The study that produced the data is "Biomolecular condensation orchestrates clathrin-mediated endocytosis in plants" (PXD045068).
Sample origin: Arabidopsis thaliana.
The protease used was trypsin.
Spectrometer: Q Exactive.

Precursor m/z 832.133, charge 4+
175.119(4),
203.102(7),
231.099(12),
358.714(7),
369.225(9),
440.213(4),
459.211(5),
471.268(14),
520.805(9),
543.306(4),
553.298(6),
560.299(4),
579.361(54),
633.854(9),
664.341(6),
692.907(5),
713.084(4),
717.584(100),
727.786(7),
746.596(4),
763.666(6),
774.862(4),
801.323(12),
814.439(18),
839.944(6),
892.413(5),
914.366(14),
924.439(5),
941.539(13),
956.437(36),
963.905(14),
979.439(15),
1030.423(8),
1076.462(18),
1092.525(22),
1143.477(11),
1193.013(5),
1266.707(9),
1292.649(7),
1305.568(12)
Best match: TELDPPHDSNDDSSHHQFPEVPQHPLPPR (90%)
Mods: none
Formula: C144H209N43O49
Monoisotopic mass: 3324.5184 Da
Matched intensity: 46%
Backbone bonds with an ion: 10 of 28
Observed mass: 3324.503 Da
Residues the ladder does not order: T1-E2, L3-D4, P5-H15, H16-F18, P19-E20, P22-Q23, P25-L26
Peak annotations: 175.119 is y1 +R; 369.225 is y3 +PP; 579.361 is y5 +PL; 358.714 is y6++ +H; 941.539 is y8 +PQ; 471.268 is y8++; 520.805 is y9++ +V; 1266.707 is y11 +PE; 633.854 is y11++; 839.944 is y14++ +HQF; 560.299 is y14+++; 956.437 is y25+++; 231.099 is b2 +TE; 459.211 is b4 +LD; 1030.423 is b18++; 1143.477 is b20++ +PE; 1193.013 is b21++ +V; 1305.568 is b23++ +PQ; 203.102 is a2